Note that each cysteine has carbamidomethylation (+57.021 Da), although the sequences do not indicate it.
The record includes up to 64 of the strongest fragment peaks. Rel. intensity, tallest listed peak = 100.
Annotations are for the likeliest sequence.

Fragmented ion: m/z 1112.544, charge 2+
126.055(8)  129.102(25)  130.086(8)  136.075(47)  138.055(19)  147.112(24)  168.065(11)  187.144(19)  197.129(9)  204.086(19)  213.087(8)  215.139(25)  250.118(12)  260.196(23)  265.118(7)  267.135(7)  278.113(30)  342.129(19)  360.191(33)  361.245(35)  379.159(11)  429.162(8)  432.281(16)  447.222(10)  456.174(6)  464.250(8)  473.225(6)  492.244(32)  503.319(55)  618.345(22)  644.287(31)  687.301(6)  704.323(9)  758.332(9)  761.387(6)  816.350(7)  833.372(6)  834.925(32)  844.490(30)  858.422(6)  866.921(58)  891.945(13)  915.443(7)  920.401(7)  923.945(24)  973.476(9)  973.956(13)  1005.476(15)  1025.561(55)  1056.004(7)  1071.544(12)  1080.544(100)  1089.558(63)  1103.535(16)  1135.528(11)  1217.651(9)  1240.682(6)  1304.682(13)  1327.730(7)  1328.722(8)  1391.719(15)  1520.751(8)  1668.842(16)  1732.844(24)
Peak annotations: 147.112 y(1); 260.196 y(2); 361.245 y(3); 432.281 y(4); 503.319 y(5); 618.345 y(6); 1089.558 y(10); 1217.651 y(11); 1304.682 y(12); 1391.719 y(13); 1520.751 y(14); 1732.844 y(16); 866.921 y(16)(2+); 923.945 y(17)(2+); 1005.476 y(18)(2+); 1056.004 y(19)(2+); 215.139 b(2); 492.244 b(4); 704.323 b(6); 833.372 b(7); 920.401 b(8); 1135.528 b(10); 129.102 y(1)-H2O; 130.086 y(1)-NH3; 1025.561 y(10)-CH4SO; 1071.544 y(10)-H2O; 1240.682 y(12)-CH4SO; 1668.842 y(16)-CH4SO; 834.925 y(16)-CH4SO(2+); 891.945 y(17)-CH4SO(2+); 973.476 y(18)-CH4SO(2+); 197.129 b(2)-H2O; 360.191 b(3)-H2O; 687.301 b(6)-NH3; 187.144 a(2); 464.250 a(4); 1080.544 p-CH4SO(2+); 1103.535 p-H2O(2+); 213.087 internal PD; 250.118 internal YN-CO; 265.118 internal TY; 278.113 internal YN; 342.129 internal PDE; 379.159 internal TYN; 429.162 internal PDES; 456.174 internal NPDE; 644.287 internal PDESSK; 136.075 immonium Y
Assignment: LTYNPDESSKPNM(ox)IDAATLK (confidence 99%)
Modifications: oxidation on M13
Formula: C95H154N24O35S
Monoisotopic mass: 2223.0729 Da
From protein: Fibrinogen gamma chain (FGG, P02679)
Position in protein: 92-111
Taxon: Homo sapiens
Observed mass: 2223.073 Da

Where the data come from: The sample derives from Homo sapiens. Recorded for this sample: material: ejaculated spermatozoa. Spectra were acquired by HCD fragmentation.